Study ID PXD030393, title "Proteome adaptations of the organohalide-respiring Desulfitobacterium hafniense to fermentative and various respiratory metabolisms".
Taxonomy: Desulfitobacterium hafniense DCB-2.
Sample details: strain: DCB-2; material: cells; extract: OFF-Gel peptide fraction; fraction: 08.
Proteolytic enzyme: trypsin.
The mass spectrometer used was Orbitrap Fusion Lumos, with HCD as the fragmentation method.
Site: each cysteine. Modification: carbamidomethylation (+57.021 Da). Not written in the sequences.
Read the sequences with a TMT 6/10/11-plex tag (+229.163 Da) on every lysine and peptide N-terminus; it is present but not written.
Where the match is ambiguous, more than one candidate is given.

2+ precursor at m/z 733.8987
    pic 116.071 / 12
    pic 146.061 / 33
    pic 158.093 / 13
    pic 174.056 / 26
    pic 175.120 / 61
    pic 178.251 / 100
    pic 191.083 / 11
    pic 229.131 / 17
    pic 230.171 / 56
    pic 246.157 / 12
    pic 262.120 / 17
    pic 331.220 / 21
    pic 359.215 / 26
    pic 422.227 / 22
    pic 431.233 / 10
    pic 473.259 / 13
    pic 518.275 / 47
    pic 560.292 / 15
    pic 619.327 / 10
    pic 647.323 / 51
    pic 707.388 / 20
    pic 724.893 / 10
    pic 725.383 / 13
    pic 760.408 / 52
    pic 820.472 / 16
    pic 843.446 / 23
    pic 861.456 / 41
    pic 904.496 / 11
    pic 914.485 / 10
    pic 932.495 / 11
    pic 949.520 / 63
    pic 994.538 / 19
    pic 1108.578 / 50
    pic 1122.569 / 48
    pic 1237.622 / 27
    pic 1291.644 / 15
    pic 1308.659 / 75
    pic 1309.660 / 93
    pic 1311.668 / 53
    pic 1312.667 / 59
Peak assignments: 175.12 y1 | 230.17 cleaved tag | 760.41 b5 | 647.32 b4 | 1108.58 y10 | 1122.57 b8 | 518.28 y4-NH3 | 861.46 b6 | 359.22 b1 | 843.45 b6-H2O | 331.22 a1 | 707.39 y6 | 994.54 y9 | 262.12 int. AW[Trp->Kynurenin] | 229.13 y2-NH3 | 820.47 y7 | 560.29 b3 | 158.09 y1-NH3 | 473.26 b2 | 725.38 precursor-NH3²⁺ | 246.16 y2 | 932.50 b7 | 904.50 a7 | 619.33 a4 | 914.49 b7-H2O | 724.89 precursor-H2O²⁺
Proposed sequence: ENSSLTAW[Trp->Kynurenin]VAR (strong, 90%)
Mods: oxidation to kynurenine on W8; Monoisotopic mass: 1465.7728 Da; Share of listed intensity explained: 53%; Bond coverage: 10 of 10; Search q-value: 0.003; From protein: isochorismate synthase (Dhaf_0469, B8FTY7); Taxon: Desulfitobacterium hafniense; Residues whose order the peaks leave open: none